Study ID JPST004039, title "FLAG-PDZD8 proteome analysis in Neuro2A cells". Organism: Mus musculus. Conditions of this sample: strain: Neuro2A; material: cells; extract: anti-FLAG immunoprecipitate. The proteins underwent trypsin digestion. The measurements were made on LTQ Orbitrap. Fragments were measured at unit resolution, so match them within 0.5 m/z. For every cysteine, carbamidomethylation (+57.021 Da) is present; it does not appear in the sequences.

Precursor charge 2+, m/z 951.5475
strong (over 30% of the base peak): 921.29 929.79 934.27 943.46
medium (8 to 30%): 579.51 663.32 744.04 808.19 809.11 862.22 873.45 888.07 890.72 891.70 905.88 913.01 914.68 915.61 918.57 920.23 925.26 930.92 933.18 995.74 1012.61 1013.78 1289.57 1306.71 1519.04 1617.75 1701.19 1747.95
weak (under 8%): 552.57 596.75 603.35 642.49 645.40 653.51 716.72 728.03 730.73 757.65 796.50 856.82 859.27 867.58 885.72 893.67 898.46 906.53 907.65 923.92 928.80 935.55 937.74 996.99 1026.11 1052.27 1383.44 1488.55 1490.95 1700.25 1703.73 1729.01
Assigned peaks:
ion	m/z
y4	579.51
y7	890.72
y13	1519.04
b9	1012.61
b13^2+	744.04
b14^2+	808.19
y15-NH3	1729.01
b6-NH3	653.51
b8-NH3	867.58
b9-NH3	995.74
a6	642.49
y7 13C	891.70
b9 13C	1013.78
Likeliest peptide: RKVTQGTLQPTLYQIR
Certainty: 0.98
PTMs: none
Molecular formula: C84H144N26O24
Explained intensity: 19%
Backbone bonds with an ion: 5 of 15
Measured neutral mass: 1901.080 Da